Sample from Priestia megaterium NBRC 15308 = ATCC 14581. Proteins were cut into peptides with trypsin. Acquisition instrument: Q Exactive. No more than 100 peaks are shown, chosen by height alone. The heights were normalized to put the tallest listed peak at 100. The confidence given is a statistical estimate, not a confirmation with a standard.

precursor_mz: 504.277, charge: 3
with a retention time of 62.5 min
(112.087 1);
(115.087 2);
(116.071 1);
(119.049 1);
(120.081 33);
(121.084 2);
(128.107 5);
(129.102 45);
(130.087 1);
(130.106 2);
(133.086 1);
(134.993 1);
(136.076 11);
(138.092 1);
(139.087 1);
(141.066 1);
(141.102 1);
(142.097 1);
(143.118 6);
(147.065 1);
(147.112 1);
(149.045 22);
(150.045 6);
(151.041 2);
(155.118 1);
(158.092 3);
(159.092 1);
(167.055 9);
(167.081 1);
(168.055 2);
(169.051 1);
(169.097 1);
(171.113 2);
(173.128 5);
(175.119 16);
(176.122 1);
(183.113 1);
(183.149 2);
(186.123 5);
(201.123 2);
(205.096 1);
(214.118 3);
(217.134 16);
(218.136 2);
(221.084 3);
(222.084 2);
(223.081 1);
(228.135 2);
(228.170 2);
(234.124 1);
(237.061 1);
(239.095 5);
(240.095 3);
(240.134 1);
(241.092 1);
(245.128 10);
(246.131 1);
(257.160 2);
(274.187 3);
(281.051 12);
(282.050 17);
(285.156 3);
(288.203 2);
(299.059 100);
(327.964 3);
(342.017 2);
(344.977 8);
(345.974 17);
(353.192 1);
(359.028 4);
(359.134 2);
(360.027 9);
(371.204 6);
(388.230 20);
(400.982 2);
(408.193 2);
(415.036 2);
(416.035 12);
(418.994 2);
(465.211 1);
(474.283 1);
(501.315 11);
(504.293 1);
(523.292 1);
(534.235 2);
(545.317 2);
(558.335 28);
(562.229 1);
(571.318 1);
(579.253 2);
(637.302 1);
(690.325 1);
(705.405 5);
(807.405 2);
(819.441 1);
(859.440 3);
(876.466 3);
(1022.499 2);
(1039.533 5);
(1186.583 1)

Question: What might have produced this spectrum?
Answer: VKPFYGNFGINVR (0.99)

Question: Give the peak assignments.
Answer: 112.087 -> imm(R-NH3), 120.081 -> imm(F), 121.084 -> imm(F) iso1, 136.076 -> imm(Y), 158.092 -> y1-NH3+, 175.119 -> y1+, 176.122 -> y1+ iso1, 228.135 -> b4-NH3++, 228.170 -> b2+, 257.160 -> y2-NH3+, 274.187 -> y2+, 285.156 -> int. GIN, 371.204 -> y3-NH3+, 388.230 -> y3+, 408.193 -> int. PFY, 465.211 -> int. PFYG, 501.315 -> y4+, 558.335 -> y5+, 579.253 -> int. PFYGN, 705.405 -> y6+, 819.441 -> y7+, 859.440 -> y8-NH3+, 876.466 -> y8+, 1022.499 -> y9-NH3+, 1039.533 -> y9+

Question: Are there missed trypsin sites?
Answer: Missed cleavages: none.